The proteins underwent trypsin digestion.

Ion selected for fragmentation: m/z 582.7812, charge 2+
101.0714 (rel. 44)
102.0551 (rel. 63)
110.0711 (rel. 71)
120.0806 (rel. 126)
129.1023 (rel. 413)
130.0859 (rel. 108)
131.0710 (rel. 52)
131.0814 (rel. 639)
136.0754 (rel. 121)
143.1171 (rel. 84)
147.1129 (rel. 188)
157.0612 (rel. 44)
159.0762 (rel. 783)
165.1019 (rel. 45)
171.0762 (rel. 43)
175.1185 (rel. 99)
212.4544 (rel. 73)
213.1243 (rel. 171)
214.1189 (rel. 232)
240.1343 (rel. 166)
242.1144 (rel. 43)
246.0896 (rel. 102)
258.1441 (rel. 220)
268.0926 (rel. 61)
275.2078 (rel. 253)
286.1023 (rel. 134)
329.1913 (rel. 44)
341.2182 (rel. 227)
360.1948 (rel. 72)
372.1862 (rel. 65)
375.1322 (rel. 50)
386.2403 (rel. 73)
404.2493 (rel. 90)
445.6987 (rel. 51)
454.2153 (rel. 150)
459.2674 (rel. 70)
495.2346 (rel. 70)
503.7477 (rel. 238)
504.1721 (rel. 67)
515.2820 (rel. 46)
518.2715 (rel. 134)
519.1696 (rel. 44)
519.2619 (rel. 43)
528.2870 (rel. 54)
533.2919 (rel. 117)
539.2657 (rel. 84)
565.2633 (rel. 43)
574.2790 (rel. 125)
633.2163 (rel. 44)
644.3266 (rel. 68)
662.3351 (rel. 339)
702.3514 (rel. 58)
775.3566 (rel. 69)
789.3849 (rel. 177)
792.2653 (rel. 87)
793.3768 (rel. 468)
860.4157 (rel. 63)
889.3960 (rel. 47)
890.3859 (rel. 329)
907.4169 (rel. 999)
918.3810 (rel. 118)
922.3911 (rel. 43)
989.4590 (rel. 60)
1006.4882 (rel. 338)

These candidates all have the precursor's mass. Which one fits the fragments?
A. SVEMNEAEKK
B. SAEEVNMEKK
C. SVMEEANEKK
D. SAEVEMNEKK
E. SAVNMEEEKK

Chosen: E (SAVNMEEEKK). Matches (b and y ions) = 4 for A, 7 for B, 4 for C, 7 for D and 14 for E.

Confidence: firm, 99%
What each peak is:
102.0551	E immonium
129.1023	y1-H2O
130.0859	y1-NH3
131.0814	a2
147.1129	y1
159.0762	b2
214.1189	VN internal
240.1343	b3-H2O
246.0896	NM internal
258.1441	b3
275.2078	y2
372.1862	b4
375.1322	NME internal
386.2403	y3-H2O
404.2493	y3
445.6987	y7-NH3^2+
454.2153	y7^2+
495.2346	y8-NH3^2+
503.7477	y8^2+
504.1721	NMEE internal
515.2820	y4-H2O
533.2919	y4
539.2657	y9^2+
644.3266	y5-H2O
662.3351	y5
793.3768	y6
890.3859	y7-NH3
907.4169	y7
989.4590	y8-NH3
1006.4882	y8